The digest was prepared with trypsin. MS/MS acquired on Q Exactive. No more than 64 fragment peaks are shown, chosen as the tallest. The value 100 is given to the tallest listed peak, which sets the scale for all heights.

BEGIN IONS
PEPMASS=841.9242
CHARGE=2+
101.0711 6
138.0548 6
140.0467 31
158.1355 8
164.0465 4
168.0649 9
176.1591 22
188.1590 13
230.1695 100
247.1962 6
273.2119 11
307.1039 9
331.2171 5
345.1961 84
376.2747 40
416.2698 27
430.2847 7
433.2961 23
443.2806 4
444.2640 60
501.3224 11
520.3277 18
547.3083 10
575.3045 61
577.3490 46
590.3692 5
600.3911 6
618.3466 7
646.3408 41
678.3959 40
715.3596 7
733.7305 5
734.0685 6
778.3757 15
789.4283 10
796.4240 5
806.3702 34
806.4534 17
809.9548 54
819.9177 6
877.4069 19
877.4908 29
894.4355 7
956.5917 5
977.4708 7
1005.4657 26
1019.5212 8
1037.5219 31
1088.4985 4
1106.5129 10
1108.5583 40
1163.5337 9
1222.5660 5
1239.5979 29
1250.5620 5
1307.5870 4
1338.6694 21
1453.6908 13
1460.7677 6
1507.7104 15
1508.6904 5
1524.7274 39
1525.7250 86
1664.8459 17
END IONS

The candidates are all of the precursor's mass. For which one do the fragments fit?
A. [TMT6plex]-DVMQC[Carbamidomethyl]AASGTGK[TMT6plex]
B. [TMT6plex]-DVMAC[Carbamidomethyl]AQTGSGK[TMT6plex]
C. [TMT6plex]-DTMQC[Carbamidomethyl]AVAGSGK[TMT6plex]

B, peptide [TMT6plex]-DVMAC[Carbamidomethyl]AQTGSGK[TMT6plex].

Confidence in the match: 90%
Assignments:
101.07: Q immonium
230.17: intact tag
345.20: b1
376.27: y1
416.27: a2
433.30: y2
444.26: b2
520.33: y3
547.31: a3
575.30: b3
577.35: y4
618.35: a4
646.34: b4
678.40: y5
778.38: a5
789.43: y6-NH3
806.37: b5
806.45: y6
877.41: b6
877.49: y7
977.47: a7
1005.47: b7
1037.52: y8
1088.50: b8-H2O
1106.51: b8
1108.56: y9
1163.53: b9
1222.57: y10-NH3
1239.60: y10
1250.56: b10
1307.59: b11
1338.67: y11